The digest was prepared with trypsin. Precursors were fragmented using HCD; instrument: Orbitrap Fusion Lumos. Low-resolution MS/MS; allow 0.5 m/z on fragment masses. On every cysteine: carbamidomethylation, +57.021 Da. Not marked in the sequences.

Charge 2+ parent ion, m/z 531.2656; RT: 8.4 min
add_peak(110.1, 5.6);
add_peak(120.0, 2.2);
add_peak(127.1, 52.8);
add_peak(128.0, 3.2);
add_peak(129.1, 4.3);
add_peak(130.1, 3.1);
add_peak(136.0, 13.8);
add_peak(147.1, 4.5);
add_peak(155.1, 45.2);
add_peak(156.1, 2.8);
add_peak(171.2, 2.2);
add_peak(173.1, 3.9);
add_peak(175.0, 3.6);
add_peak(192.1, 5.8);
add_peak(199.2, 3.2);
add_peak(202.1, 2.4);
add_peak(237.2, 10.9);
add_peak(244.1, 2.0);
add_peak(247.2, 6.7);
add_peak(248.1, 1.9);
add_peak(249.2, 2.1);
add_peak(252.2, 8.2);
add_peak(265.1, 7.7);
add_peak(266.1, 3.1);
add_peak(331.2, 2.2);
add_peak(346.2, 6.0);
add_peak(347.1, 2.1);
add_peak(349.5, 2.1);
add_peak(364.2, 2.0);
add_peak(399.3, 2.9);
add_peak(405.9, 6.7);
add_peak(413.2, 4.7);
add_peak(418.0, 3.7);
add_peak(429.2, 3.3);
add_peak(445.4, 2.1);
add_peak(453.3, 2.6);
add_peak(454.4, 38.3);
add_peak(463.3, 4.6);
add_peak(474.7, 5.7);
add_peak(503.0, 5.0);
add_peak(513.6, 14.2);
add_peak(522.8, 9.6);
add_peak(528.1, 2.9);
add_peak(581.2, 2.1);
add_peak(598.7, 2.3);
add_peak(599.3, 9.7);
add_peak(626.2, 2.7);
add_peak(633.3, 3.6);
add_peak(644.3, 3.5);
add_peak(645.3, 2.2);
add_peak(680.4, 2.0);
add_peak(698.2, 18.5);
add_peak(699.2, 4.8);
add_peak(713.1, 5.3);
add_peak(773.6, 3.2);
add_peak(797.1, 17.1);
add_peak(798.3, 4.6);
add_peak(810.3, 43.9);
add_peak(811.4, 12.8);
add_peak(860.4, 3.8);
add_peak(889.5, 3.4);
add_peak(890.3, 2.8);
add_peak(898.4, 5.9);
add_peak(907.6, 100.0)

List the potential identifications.
YTVVADHEK, probability 99%

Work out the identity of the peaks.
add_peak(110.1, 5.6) imm(H);
add_peak(120.0, 2.2) ?;
add_peak(127.1, 52.8) ?;
add_peak(128.0, 3.2) ?;
add_peak(129.1, 4.3) y1-H2O;
add_peak(130.1, 3.1) ?;
add_peak(136.0, 13.8) ?;
add_peak(147.1, 4.5) y1;
add_peak(155.1, 45.2) ?;
add_peak(156.1, 2.8) ?;
add_peak(171.2, 2.2) ?;
add_peak(173.1, 3.9) ?;
add_peak(175.0, 3.6) ?;
add_peak(192.1, 5.8) ?;
add_peak(199.2, 3.2) ?;
add_peak(202.1, 2.4) ?;
add_peak(237.2, 10.9) a2;
add_peak(244.1, 2.0) ?;
add_peak(247.2, 6.7) b2-H2O;
add_peak(248.1, 1.9) ?;
add_peak(249.2, 2.1) ?;
add_peak(252.2, 8.2) ?;
add_peak(265.1, 7.7) b2;
add_peak(266.1, 3.1) ?;
add_peak(331.2, 2.2) ?;
add_peak(346.2, 6.0) b3-H2O;
add_peak(347.1, 2.1) ?;
add_peak(349.5, 2.1) ?;
add_peak(364.2, 2.0) b3;
add_peak(399.3, 2.9) ?;
add_peak(405.9, 6.7) ?;
add_peak(413.2, 4.7) y3;
add_peak(418.0, 3.7) ?;
add_peak(429.2, 3.3) ?;
add_peak(445.4, 2.1) ?;
add_peak(453.3, 2.6) ?;
add_peak(454.4, 38.3) ?;
add_peak(463.3, 4.6) b4;
add_peak(474.7, 5.7) ?;
add_peak(503.0, 5.0) ?;
add_peak(513.6, 14.2) ?;
add_peak(522.8, 9.6) ?;
add_peak(528.1, 2.9) y4;
add_peak(581.2, 2.1) y5-H2O;
add_peak(598.7, 2.3) ?;
add_peak(599.3, 9.7) y5;
add_peak(626.2, 2.7) ?;
add_peak(633.3, 3.6) ?;
add_peak(644.3, 3.5) ?;
add_peak(645.3, 2.2) ?;
add_peak(680.4, 2.0) y6-H2O;
add_peak(698.2, 18.5) y6;
add_peak(699.2, 4.8) y6 M+1;
add_peak(713.1, 5.3) ?;
add_peak(773.6, 3.2) ?;
add_peak(797.1, 17.1) y7;
add_peak(798.3, 4.6) y7 M+1;
add_peak(810.3, 43.9) ?;
add_peak(811.4, 12.8) ?;
add_peak(860.4, 3.8) ?;
add_peak(889.5, 3.4) ?;
add_peak(890.3, 2.8) ?;
add_peak(898.4, 5.9) y8;
add_peak(907.6, 100.0) ?

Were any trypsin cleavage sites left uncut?
None.